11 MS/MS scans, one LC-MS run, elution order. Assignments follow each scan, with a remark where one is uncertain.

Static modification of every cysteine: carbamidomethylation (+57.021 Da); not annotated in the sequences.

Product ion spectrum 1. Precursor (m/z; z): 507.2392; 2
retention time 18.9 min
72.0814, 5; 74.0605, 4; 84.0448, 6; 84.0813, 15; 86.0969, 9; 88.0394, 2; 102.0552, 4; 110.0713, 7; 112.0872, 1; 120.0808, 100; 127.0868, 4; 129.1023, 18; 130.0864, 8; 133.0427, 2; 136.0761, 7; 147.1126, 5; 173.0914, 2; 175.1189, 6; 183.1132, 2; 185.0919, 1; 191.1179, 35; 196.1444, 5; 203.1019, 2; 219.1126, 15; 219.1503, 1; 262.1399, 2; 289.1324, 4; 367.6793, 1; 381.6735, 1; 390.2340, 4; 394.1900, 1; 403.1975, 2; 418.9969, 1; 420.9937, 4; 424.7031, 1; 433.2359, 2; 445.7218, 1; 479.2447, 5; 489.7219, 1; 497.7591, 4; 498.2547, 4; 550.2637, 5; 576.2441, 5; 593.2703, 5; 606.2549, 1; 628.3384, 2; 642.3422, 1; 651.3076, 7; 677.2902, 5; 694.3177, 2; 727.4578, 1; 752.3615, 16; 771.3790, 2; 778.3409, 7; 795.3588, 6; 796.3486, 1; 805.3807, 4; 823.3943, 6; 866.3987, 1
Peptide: FATTCK(carb)DK
Conf.: 90%
Alternatives: none in contention
Chemical formula: C42H68N12O15S; Stretches of unproven order: none
Labelled peaks:
ion	m/z
T immonium	74.0605
K-NH3 immonium	84.0813
D immonium	88.0394
F immonium	120.0808
y1-H2O	129.1023
y1-NH3	130.0864
C(cam) immonium	133.0427
y1	147.1126
int. AT	173.0914
int. TT-H2O	185.0919
a2	191.1179
int. TT	203.1019
b2	219.1126
y2	262.1399
b4-H2O	403.1975
y7-H2O^2	424.7031
y3	433.2359
y4-NH3	576.2441
y4	593.2703
y5-NH3	677.2902
y5	694.3177
y6-NH3	778.3409
y6	795.3588
y7	866.3987

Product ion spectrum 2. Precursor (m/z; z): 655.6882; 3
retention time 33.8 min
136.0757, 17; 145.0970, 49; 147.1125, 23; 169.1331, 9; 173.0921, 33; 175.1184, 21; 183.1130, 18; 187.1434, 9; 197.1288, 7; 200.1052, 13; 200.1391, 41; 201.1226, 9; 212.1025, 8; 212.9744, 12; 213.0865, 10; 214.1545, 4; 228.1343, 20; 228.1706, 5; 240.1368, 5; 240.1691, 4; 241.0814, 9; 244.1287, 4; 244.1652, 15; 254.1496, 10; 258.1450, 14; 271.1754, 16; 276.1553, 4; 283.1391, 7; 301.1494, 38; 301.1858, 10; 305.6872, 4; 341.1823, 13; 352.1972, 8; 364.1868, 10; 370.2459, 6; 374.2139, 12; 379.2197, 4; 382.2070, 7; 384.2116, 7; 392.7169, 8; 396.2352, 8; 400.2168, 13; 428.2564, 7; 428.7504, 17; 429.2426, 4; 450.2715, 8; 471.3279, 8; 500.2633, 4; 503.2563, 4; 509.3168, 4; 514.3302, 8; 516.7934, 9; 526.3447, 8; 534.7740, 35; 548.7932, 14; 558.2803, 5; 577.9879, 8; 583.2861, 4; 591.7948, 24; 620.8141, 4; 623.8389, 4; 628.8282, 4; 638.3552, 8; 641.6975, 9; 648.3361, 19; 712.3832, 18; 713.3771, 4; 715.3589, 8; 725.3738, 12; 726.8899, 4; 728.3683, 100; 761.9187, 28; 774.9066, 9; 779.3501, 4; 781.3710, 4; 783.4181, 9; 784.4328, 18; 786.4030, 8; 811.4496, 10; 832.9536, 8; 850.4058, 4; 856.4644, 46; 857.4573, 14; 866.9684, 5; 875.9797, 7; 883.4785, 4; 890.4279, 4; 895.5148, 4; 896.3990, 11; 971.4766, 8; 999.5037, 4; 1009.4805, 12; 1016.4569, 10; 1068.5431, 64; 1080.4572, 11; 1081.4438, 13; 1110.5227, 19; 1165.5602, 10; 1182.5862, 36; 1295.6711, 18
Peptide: TAQVVK(carb)INPDKPQEQAR
Conf.: 80%
Alternatives: none in contention
Labelled peaks:
ion	m/z
a2	145.0970
b2	173.0921
y1	175.1184
int. QV-CO	200.1391
int. NP	212.1025
int. PD	213.0865
int. QV	228.1343
int. DK	244.1287
int. VK(carb)	271.1754
b3-H2O	283.1391
b3	301.1494
int. PDK	341.1823
int. VVK(carb)	370.2459
y3	374.2139
b4-H2O	382.2070
b4	400.2168
y4	503.2563
y9^2	534.7740
y10-NH3^2	583.2861
y10^2	591.7948
y11^2	648.3361
y12-NH3^2	725.3738
y6	728.3683
y13-NH3^2	774.9066
y13^2	783.4181
y14^2	832.9536
y7	856.4644
y8	971.4766
y9	1068.5431
y10-NH3	1165.5602
y10	1182.5862
y11	1295.6711

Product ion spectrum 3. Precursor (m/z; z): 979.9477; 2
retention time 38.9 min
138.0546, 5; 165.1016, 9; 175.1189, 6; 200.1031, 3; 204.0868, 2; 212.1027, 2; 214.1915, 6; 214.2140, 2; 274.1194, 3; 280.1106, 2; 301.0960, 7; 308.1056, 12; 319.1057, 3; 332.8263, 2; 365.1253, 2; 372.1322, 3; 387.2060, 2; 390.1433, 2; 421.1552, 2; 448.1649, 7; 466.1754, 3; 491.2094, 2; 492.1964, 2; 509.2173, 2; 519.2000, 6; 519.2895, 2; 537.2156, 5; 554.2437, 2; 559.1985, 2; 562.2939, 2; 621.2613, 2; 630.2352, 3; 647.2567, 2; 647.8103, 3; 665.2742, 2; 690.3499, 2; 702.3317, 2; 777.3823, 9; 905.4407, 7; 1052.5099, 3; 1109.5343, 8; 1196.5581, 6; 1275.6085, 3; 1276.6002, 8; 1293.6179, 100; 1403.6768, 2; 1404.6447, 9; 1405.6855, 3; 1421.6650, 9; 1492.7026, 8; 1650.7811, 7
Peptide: FCGTAQPSGFQSQSNSVR as its M+1 isotope
Conf.: 99%
Alternatives: none in contention
Chemical formula: C81H124N26O29S; Stretches of unproven order: F1-C2, S14-V17
Labelled peaks:
ion	m/z
y1	175.1189
int. AQ	200.1031
a2	280.1106
int. CGT-H2O	301.0960
b2	308.1056
int. CGT	319.1057
b3	365.1253
int. CGTA	390.1433
b4-H2O	448.1649
b4	466.1754
a5	509.2173
b5-H2O	519.2000
b5	537.2156
y5	562.2939
b6-H2O	647.2567
b6	665.2742
y6	690.3499
y13-H2O^2	702.3317
y7	777.3823
y8	905.4407
y9	1052.5099
y10	1109.5343
y11	1196.5581
y12-H2O	1275.6085
y12-NH3	1276.6002
y12	1293.6179
y13-H2O	1403.6768
y13-NH3	1404.6447
y13	1421.6650
y14	1492.7026
y16	1650.7811

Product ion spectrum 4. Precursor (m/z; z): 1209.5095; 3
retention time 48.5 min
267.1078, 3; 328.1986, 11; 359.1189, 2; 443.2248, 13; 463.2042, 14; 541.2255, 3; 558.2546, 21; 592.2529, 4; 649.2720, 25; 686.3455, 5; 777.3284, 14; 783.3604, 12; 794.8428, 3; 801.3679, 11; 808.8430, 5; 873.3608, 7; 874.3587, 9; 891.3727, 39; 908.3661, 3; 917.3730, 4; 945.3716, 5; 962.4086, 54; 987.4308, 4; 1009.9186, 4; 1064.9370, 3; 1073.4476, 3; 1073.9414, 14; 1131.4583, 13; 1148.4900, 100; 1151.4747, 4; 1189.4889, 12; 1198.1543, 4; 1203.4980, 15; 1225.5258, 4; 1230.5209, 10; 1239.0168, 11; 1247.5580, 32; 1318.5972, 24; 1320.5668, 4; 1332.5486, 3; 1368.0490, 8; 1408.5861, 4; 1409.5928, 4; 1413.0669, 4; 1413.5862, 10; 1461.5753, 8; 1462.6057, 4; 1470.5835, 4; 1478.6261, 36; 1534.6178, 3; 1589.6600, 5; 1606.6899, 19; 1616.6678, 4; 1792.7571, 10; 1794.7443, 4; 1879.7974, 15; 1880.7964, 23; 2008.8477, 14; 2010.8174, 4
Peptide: AKQDDKDGECFNAHESWQCAVWANQGECQR as its M+2 isotope
Conf.: 99%
Alternatives: none in contention
Chemical formula: C149H218N48O53S3; Stretches of unproven order: A1-Q3, G8-E9, C10-N12, C28-R30
Labelled peaks:
ion	m/z
int. HE	267.1078
b3	328.1986
int. QDD	359.1189
b4	443.2248
y3	463.2042
b5-NH3	541.2255
b5	558.2546
y4	592.2529
y5	649.2720
b6	686.3455
y6	777.3284
b7-H2O	783.3604
y13-H2O^2	794.8428
b7	801.3679
b14^2	808.8430
b15^2	873.3608
y7-NH3	874.3587
y7	891.3727
b16-NH3^2	908.3661
y8-NH3	945.3716
y8	962.4086
b9	987.4308
b17^2	1009.9186
b18-H2O^2	1064.9370
y17^2	1073.4476
b18^2	1073.9414
y9-NH3	1131.4583
y9	1148.4900
b20^2	1189.4889
y10-NH3	1230.5209
b21^2	1239.0168
y10	1247.5580
y11	1318.5972
b12	1408.5861
b12 13C	1409.5928
b13-NH3	1462.6057
y12	1478.6261
y13-NH3	1589.6600
y13	1606.6899
b14	1616.6678
y14	1792.7571
y15	1879.7974
y15 13C	1880.7964
y16	2008.8477

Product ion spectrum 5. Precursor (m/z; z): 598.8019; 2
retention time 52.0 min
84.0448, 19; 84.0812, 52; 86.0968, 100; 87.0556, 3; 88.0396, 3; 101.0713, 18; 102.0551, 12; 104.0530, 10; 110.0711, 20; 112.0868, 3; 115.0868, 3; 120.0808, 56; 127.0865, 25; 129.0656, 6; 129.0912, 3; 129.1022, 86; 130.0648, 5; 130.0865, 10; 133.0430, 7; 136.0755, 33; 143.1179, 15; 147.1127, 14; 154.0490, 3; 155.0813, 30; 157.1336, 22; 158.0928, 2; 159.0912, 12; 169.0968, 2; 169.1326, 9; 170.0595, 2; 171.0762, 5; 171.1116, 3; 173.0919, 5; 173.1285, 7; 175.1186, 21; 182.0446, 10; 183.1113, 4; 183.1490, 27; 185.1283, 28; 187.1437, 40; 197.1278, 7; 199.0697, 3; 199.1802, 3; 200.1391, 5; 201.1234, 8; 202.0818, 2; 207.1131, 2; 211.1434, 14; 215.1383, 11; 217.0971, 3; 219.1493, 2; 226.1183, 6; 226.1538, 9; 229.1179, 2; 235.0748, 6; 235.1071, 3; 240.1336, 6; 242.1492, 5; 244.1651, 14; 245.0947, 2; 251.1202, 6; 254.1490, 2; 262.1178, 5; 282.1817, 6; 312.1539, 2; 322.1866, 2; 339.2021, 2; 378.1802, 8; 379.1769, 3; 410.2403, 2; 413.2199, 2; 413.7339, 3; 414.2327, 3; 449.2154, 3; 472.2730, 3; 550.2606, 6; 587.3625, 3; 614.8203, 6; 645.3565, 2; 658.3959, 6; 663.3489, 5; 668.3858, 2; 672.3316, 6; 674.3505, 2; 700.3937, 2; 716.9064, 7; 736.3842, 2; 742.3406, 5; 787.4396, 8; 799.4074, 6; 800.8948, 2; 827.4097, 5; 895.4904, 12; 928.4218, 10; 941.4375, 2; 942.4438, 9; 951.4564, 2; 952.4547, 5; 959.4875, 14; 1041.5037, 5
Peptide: GPVDYITACAK as its M+2 isotope
Conf.: 85%
Alternatives: none in contention
Chemical formula: C52H83N13O17S; Stretches of unproven order: G1-P2, D4-Y5, C9-A10
Labelled peaks:
ion	m/z
K-NH3 immonium	84.0812
L/I immonium	86.0968
D immonium	88.0396
a2	127.0865
y1-H2O	129.1022
y1-NH3	130.0865
C(cam) immonium	133.0430
Y immonium	136.0755
y1	147.1127
b2	155.0813
y2-H2O	200.1391
y2-NH3	201.1234
a3	226.1538
b3	254.1490
int. PVD	312.1539
y3	378.1802
y4	449.2154
y5	550.2606
y6	663.3489
y8	941.4375
y8 13C	942.4438

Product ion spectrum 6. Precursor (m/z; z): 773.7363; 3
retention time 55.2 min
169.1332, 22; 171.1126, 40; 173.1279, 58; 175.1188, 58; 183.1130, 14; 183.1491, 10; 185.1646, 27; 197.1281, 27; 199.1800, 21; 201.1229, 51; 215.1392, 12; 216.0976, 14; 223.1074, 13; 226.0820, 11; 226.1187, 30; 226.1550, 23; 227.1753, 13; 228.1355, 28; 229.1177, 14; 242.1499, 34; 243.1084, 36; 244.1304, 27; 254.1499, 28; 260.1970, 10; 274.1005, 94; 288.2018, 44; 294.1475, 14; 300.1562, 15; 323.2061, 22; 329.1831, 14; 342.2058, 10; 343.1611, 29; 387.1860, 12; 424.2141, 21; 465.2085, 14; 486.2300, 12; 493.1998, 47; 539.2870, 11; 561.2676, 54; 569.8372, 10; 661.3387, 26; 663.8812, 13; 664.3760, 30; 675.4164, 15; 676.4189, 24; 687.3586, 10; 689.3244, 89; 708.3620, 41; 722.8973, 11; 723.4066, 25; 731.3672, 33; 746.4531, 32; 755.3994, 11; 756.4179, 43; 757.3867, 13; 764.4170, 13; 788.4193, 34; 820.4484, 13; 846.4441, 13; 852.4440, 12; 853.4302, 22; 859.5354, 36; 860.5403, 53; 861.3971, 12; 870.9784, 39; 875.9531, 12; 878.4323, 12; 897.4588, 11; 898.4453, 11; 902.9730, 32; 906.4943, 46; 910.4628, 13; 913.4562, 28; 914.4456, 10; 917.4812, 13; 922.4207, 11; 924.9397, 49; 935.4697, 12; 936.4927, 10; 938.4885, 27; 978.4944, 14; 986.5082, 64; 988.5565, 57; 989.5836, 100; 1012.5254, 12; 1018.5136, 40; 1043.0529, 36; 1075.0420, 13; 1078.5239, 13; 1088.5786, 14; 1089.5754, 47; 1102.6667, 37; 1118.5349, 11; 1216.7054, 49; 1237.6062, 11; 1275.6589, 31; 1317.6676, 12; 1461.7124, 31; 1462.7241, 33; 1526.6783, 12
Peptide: SADLLIDKPQSDVQVFHNYK as its M+2 isotope
Conf.: 45%
Alternatives: none in contention
Labelled peaks:
ion	m/z
b3	274.1005
b4	387.1860
y3	424.2141
y4	561.2676
y12^2	731.3672
y7	935.4697
b9-NH3	936.4927
b17-H2O^2	938.4885
y12	1461.7124
y12 13C	1462.7241

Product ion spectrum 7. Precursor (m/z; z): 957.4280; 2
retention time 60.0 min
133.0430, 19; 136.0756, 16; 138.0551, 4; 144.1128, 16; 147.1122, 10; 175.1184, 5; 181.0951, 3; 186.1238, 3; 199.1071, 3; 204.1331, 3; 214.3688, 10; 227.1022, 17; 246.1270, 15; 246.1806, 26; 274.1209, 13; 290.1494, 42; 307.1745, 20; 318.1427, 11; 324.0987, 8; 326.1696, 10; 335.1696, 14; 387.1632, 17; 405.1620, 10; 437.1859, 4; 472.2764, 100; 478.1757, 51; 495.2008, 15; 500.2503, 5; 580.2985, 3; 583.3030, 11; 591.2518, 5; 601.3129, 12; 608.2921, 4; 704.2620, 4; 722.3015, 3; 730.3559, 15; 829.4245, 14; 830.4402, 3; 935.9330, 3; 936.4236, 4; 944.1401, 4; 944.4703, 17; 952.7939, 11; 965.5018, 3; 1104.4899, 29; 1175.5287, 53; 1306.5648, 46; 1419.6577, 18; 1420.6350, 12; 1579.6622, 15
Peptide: K(carb)YCLMACDVEEPEVK
Conf.: 90%
Alternatives: none in contention
Chemical formula: C80H128N20O28S3; Stretches of unproven order: K1-Y2, P12-E13
Labelled peaks:
ion	m/z
C(cam) immonium	133.0430
Y immonium	136.0756
a1	144.1128
y1	147.1122
int. EP-CO	199.1071
int. EP	227.1022
int. CL-CO	246.1270
y2	246.1806
int. CL	274.1209
a2	307.1745
b2-NH3	318.1427
int. YC	324.0987
int. PEV	326.1696
b2	335.1696
int. CLM	405.1620
int. YCL	437.1859
y4	472.2764
b3-NH3	478.1757
b3	495.2008
y5-H2O	583.3030
b4-NH3	591.2518
y5	601.3129
b4	608.2921
b5-NH3	722.3015
y6	730.3559
y7	829.4245
y8	944.4703
y9	1104.4899
y10	1175.5287
y11	1306.5648
y12	1419.6577
y13	1579.6622

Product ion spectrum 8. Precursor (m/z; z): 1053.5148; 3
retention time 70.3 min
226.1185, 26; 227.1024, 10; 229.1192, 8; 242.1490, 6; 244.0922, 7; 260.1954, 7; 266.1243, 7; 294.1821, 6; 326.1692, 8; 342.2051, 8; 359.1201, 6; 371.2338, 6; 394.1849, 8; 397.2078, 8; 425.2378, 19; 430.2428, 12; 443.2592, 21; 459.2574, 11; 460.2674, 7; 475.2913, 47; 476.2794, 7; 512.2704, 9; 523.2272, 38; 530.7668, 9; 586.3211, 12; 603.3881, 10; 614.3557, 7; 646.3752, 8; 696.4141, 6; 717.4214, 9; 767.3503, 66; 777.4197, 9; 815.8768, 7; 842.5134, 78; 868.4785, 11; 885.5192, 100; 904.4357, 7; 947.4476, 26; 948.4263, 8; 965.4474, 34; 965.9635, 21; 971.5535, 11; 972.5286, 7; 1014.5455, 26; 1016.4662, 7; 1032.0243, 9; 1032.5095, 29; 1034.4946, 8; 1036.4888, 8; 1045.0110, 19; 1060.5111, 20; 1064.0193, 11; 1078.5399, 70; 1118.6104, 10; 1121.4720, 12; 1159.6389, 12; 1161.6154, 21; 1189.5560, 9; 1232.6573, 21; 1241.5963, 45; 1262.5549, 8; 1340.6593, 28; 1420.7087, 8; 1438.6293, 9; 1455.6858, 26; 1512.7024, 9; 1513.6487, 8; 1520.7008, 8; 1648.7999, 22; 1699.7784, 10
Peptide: HAGQEPFPTIYVDGADGQNFEPAAK(carb)SQLK
Conf.: 90%
Alternatives: none in contention
Chemical formula: C140H208N38O46; Stretches of unproven order: H1-G3, P6-F7, P8-T9, A15-N19, P22-A23, A24-K25, S26-Q27, L28-K29
Labelled peaks:
ion	m/z
int. EP	227.1024
int. QL	242.1490
int. DGA	244.0922
y2	260.1954
b3	266.1243
int. DGAD	359.1201
y3-NH3	371.2338
b4	394.1849
y8^2	443.2592
int. FPTI	459.2574
y4	475.2913
b5	523.2272
b10-H2O^2	530.7668
y6	717.4214
b7	767.3503
y8-NH3	868.4785
y8	885.5192
b9-H2O	947.4476
b9-NH3	948.4263
b9	965.4474
y9	1014.5455
b10-H2O	1060.5111
b10	1078.5399
y10	1161.6154
b11	1241.5963
b12	1340.6593
b13	1455.6858
b14	1512.7024

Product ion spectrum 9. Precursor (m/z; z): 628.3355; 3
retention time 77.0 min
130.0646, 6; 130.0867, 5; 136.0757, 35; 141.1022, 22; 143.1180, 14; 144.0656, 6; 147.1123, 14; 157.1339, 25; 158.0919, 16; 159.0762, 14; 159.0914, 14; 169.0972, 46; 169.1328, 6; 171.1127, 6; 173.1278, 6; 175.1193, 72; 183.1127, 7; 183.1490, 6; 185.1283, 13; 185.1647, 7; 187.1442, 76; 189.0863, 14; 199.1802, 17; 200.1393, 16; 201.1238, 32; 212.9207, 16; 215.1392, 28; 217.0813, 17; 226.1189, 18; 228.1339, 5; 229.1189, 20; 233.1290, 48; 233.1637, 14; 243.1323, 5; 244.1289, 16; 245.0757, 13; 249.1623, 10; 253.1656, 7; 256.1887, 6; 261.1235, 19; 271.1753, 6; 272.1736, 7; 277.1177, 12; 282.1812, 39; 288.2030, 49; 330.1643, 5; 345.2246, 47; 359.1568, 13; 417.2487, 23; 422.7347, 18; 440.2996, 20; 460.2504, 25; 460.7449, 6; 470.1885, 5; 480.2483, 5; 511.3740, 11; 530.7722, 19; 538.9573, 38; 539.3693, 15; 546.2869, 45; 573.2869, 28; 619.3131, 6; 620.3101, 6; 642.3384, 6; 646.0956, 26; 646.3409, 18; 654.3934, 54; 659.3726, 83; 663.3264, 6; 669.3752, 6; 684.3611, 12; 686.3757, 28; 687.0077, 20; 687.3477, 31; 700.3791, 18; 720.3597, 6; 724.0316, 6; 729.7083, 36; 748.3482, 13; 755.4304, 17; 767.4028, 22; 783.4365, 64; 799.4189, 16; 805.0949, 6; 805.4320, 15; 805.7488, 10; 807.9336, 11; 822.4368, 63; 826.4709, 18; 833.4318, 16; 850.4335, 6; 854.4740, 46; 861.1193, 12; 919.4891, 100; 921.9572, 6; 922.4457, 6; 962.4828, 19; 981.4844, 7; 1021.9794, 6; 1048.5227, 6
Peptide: TLDKDIFEPYLEEIR as its M+2 isotope
Conf.: 90%
Alternatives: none in contention
Chemical formula: C86H133N19O28; Stretches of unproven order: T1-L2, K4-D5
Labelled peaks:
ion	m/z
Y immonium	136.0757
y1-NH3	158.0919
y1	175.1193
a2	187.1442
b2	215.1392
y2-NH3	271.1753
y2	288.2030
b3	330.1643
int. DKD	359.1568
y3	417.2487
y7^2	460.2504
y4	546.2869
b5	573.2869
y5-NH3	642.3384
y10-NH3^2	646.3409
y5	659.3726
b6	686.3757
y12-H2O^2	767.4028
y6	822.4368
b7	833.4318
y7	919.4891
b8	962.4828
y8	1048.5227

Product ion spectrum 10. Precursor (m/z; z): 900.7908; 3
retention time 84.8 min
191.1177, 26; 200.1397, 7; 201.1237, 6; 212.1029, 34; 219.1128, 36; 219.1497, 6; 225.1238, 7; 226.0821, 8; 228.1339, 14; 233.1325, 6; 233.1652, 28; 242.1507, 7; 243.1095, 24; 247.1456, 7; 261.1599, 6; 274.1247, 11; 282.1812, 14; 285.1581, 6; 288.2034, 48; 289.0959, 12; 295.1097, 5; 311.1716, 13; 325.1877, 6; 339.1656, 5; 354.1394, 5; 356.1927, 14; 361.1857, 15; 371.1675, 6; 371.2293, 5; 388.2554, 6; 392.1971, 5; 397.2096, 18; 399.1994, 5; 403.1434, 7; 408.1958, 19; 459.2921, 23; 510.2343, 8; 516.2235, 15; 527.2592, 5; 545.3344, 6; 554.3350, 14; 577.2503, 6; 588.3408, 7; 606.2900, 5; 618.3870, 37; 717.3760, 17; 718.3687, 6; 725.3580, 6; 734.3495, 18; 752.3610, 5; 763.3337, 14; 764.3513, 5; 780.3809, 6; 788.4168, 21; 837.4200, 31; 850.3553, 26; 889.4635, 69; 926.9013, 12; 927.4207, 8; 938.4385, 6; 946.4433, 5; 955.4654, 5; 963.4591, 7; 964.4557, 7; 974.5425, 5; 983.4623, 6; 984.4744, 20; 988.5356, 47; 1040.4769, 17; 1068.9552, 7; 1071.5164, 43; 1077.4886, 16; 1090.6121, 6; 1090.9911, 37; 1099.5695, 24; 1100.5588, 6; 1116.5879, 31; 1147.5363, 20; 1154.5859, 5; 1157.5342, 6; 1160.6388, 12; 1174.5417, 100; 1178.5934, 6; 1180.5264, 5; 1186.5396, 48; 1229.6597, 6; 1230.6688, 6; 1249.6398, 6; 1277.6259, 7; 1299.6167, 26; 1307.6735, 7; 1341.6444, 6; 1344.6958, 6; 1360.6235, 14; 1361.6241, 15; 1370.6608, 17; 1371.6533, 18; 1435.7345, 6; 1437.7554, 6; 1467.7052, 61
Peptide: GVQNQLEWLCQNLQVTAEEAQLK as its M+1 isotope
Conf.: 85%
Alternatives: GVQNQLEWLCQN(deam)LQVTAEEAQLK [10%]
The 1 Da shift has two readings: isotope or deamidation.
Chemical formula: C116H187N33O39S; Stretches of unproven order: G1-Q3, L6-W8, L9-N12, Q21-K23
Labelled peaks (best match):
ion	m/z
b3	285.1581
y3-NH3	371.2293
y3	388.2554
b4	399.1994
y4	459.2921
b5-NH3	510.2343
b5	527.2592
y5	588.3408
y6	717.3760
b7-NH3	752.3610
y7	788.4168
y8	889.4635
b8-NH3	938.4385
b8	955.4654
y9	988.5356
y10-NH3	1099.5695
y10	1116.5879
y11	1229.6597
y11 13C	1230.6688

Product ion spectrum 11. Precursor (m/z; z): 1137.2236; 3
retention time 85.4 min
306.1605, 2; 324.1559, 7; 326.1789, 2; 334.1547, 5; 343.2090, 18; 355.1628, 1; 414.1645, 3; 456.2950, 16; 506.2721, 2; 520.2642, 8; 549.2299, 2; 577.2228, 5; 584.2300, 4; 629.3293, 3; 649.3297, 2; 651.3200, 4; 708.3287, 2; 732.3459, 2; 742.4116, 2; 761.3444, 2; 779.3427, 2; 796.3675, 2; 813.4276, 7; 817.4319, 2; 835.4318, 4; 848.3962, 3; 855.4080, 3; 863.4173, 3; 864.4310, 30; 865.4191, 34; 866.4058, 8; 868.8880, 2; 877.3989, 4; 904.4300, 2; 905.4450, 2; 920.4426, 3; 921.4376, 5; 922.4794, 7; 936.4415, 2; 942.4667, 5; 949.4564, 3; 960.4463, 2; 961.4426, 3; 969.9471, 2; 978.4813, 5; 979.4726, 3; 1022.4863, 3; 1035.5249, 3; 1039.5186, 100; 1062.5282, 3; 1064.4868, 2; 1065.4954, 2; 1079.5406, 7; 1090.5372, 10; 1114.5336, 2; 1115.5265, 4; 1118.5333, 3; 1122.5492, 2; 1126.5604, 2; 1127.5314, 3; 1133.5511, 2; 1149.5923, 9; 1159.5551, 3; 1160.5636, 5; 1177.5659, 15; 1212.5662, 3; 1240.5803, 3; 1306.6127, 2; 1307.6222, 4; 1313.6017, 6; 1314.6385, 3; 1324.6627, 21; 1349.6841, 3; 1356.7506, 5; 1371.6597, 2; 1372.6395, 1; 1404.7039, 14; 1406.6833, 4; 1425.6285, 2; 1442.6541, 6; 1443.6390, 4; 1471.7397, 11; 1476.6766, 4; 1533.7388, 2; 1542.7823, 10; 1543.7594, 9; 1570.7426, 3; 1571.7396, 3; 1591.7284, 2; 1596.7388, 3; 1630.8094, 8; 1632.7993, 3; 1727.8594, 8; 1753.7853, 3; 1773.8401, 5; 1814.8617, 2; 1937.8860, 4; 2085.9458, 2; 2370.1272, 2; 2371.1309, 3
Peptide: IDGIRDFSWSPSDNYLAFWVPEQNDIPAR as its M+1 isotope
Conf.: 85%
Alternatives: none in contention
Chemical formula: C156H222N40O47; Stretches of unproven order: I1-F7, S8-W9, P11-D13, N14-Y15, W19-V20, Q23-D25, P27-R29
Labelled peaks:
ion	m/z
int. FW-CO	306.1605
y3-NH3	326.1789
int. FW	334.1547
y3	343.2090
int. PEQ	355.1628
int. PSDN	414.1645
y4	456.2950
y9^2	520.2642
int. PEQND	584.2300
y7	813.4276
b7	817.4319
b15-NH3^2	868.8880
b15^2	877.3989
y8	942.4667
b17-H2O^2	960.4463
y9-NH3	1022.4863
y9	1039.5186
b9	1090.5372
b19-NH3^2	1127.5314
b10-H2O	1159.5551
b10-H2O 13C	1160.5636
b10	1177.5659
y11	1324.6627
y12	1471.7397
b13	1476.6766
b26^2	1533.7388
y13	1542.7823
b15	1753.7853
b17	1937.8860
b20	2370.1272
b20 13C	2371.1309

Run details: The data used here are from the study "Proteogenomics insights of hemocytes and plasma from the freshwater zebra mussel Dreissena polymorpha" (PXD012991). Sample: Dreissena polymorpha. Proteogenomic study of zebra mussel hemolymph combining RNA-seq-derived protein databases with shotgun proteomics to discover immune proteins in hemocytes and plasma. Four hemolymph-derived protein samples were analysed. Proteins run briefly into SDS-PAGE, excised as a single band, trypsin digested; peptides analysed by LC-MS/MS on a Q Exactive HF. The proteins underwent trypsin digestion.